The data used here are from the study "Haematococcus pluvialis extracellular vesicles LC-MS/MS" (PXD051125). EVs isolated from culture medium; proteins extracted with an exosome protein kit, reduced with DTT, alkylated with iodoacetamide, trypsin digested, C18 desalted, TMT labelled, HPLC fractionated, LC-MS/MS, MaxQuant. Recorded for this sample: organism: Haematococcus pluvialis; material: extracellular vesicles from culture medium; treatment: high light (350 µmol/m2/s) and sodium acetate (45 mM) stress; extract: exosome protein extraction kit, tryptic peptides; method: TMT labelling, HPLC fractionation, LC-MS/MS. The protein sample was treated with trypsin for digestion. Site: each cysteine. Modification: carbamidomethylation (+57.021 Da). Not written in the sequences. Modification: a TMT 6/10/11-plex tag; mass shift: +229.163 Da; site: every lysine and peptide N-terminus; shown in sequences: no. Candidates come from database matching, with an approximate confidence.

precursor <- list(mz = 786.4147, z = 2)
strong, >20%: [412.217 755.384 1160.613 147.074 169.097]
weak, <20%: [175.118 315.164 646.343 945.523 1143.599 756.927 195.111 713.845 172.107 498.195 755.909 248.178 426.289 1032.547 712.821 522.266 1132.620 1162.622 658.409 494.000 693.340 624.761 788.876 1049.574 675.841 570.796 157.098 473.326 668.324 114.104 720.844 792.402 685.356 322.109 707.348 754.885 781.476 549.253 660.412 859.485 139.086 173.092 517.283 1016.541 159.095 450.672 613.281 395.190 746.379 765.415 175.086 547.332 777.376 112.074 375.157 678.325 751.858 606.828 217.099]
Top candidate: AFPIEASSQPPAQ, 0.99
Mods: only the fixed ones | Elemental formula: C68[13C]4H111N16[15N]O22 | Matched intensity: 33% | Cleavages seen: 6 of 12 | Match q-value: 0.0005 | Protein: Uncharacterized protein (HaLaN_05293, A0A699YQK3) | Location: 102-114
Assignments: 147.074: y(1); 315.164: y(3); 395.190: y(4)-NH3; 412.217: y(4); 658.409: b(4); 945.523: b(7); 1032.547: b(8); 1132.620: a(9); 1143.599: b(9)-NH3; 1160.613: b(9)